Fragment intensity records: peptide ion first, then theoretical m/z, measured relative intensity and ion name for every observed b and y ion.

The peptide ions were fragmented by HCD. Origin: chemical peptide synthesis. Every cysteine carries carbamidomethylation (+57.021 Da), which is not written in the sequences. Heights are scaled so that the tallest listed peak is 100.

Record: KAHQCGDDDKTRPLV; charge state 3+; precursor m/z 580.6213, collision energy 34
118.086 = 26 (y1)
200.139 = 15 (b2)
328.223 = 14 (y3)
337.198 = 18 (b3)
357.237 = 25 (y6²⁺)
399.172 = 14 (b7²⁺)
414.751 = 64 (y7²⁺)
456.685 = 10 (b8²⁺)
472.264 = 29 (y8²⁺)
484.324 = 18 (y4)
558.288 = 15 (y10²⁺)
578.246 = 11 (b10²⁺)
585.372 = 100 (y5)
638.304 = 29 (y11²⁺)
702.333 = 25 (y12²⁺)
713.467 = 28 (y6)
770.862 = 58 (y13²⁺)
797.336 = 16 (b7)
806.381 = 75 (y14²⁺)
811.889 = 15 (b14²⁺)
828.494 = 18 (y7)
912.363 = 26 (b8)
943.521 = 15 (y8)
1027.390 = 23 (b9)
1058.548 = 8 (y9)
1115.569 = 10 (y10)
1275.600 = 12 (y11)

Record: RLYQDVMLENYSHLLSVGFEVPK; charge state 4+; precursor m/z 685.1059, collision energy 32
147.113 = 23 (y1)
217.132 = 20 (b3²⁺)
244.166 = 62 (y2)
343.234 = 9 (y3)
561.314 = 13 (b4)
613.351 = 6 (y11²⁺)
656.867 = 11 (y12²⁺)
676.341 = 100 (b5)
738.398 = 6 (y13²⁺)
775.410 = 60 (b6)
859.941 = 26 (y15²⁺)
862.467 = 16 (y8)
881.933 = 10 (b14²⁺)
906.450 = 37 (b7)
916.483 = 21 (y16²⁺)
975.551 = 13 (y9)
981.991 = 17 (b16²⁺)
982.003 = 17 (y17²⁺)
1019.534 = 8 (b8)
1312.726 = 8 (y12)

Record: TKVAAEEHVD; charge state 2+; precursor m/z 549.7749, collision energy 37
134.045 = 7 (y1)
230.150 = 100 (b2)
233.113 = 9 (y2)
329.218 = 58 (b3)
370.172 = 77 (y3)
400.255 = 9 (b4)
433.722 = 15 (b8²⁺)
499.215 = 17 (y4)
600.335 = 4 (b6)
628.257 = 9 (y5)
699.294 = 24 (y6)
729.378 = 6 (b7)
770.332 = 62 (y7)
866.437 = 8 (b8)
869.400 = 59 (y8)

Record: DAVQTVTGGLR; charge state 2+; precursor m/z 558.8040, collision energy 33
175.119 = 8 (y1)
187.071 = 46 (b2)
252.150 = 1 (y5²⁺)
286.140 = 19 (b3)
288.203 = 1 (y2)
301.685 = 1 (y6²⁺)
345.224 = 4 (y3)
402.246 = 24 (y4)
414.198 = 3 (b4)
416.238 = 2 (y8²⁺)
465.772 = 1 (y9²⁺)
503.294 = 57 (y5)
515.246 = 4 (b5)
602.362 = 42 (y6)
703.410 = 100 (y7)
831.468 = 83 (y8)
930.537 = 7 (y9)

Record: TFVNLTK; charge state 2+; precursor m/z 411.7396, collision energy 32
147.113 = 14 (y1)
248.160 = 50 (y2)
249.123 = 28 (b2)
287.682 = 1 (y5²⁺)
348.192 = 1 (b3)
361.245 = 23 (y3)
462.235 = 1 (b4)
475.287 = 39 (y4)
574.356 = 100 (y5)
721.424 = 19 (y6)

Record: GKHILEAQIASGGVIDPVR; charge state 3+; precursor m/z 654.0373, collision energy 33
175.119 = 33 (y1)
371.240 = 100 (y3)
439.248 = 24 (b8²⁺)
486.267 = 19 (y4)
495.790 = 7 (b9²⁺)
531.309 = 4 (b10²⁺)
599.351 = 31 (y5)
678.393 = 6 (b6)
749.430 = 9 (b7)
755.441 = 16 (y7)
812.462 = 42 (y8)
877.489 = 28 (b8)
899.495 = 71 (y9)
970.532 = 33 (y10)

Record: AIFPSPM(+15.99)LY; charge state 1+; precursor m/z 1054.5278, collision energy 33
182.081 = 1 (y1)
185.128 = 8 (b2)
295.165 = 4 (y2)
332.197 = 5 (b3)
429.250 = 2 (b4)
442.201 = 8 (y3)
516.282 = 1 (b5)
539.253 = 100 (y4)
626.285 = 7 (y5)
723.338 = 34 (y6)
760.370 = 3 (b7)
870.407 = 15 (y7)
873.454 = 2 (b8)

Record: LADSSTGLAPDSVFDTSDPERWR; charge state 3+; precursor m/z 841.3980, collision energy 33
175.119 = 11 (y1)
185.128 = 35 (b2)
259.153 = 2 (y3²⁺)
300.155 = 26 (b3)
361.198 = 6 (y2)
372.201 = 24 (y5²⁺)
387.187 = 10 (b4)
474.219 = 2 (b5)
517.299 = 9 (y3)
523.754 = 20 (y8²⁺)
581.268 = 3 (y9²⁺)
632.289 = 5 (b7)
654.802 = 4 (y10²⁺)
704.336 = 3 (y11²⁺)
743.395 = 100 (y5)
747.852 = 52 (y12²⁺)
805.366 = 5 (y13²⁺)
853.892 = 76 (y14²⁺)
858.422 = 2 (y6)
889.411 = 55 (y15²⁺)
945.953 = 21 (y16²⁺)
974.463 = 52 (y17²⁺)
1024.987 = 35 (y18²⁺)
1046.501 = 21 (y8)
1068.503 = 20 (y19²⁺)
1112.019 = 15 (y20²⁺)
1161.528 = 3 (y9)
1169.533 = 15 (y21²⁺)
1205.051 = 6 (y22²⁺)
1308.597 = 2 (y10)

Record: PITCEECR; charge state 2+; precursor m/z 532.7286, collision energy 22
175.119 = 2 (y1)
211.144 = 47 (b2)
312.192 = 11 (b3)
335.150 = 9 (y2)
377.136 = 1 (y5²⁺)
427.660 = 8 (y6²⁺)
464.192 = 4 (y3)
472.222 = 2 (b4)
484.202 = 3 (y7²⁺)
593.235 = 6 (y4)
601.265 = 3 (b5)
730.308 = 5 (b6)
753.265 = 16 (y5)
854.313 = 100 (y6)
890.338 = 1 (b7)
967.397 = 10 (y7)

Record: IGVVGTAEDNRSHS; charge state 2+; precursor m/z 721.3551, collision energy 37
171.113 = 37 (b2)
243.109 = 8 (y2)
270.181 = 59 (b3)
330.141 = 5 (y3)
369.250 = 2 (b4)
426.271 = 1 (b5)
458.199 = 5 (y8²⁺)
486.242 = 4 (y4)
508.723 = 4 (y9²⁺)
537.234 = 12 (y10²⁺)
586.768 = 11 (y11²⁺)
600.285 = 48 (y5)
664.813 = 3 (y13²⁺)
715.312 = 19 (y6)
844.354 = 20 (y7)
915.391 = 33 (y8)
1016.439 = 26 (y9)
1073.461 = 100 (y10)
1172.529 = 30 (y11)
1199.601 = 2 (b12)
1328.619 = 5 (y13)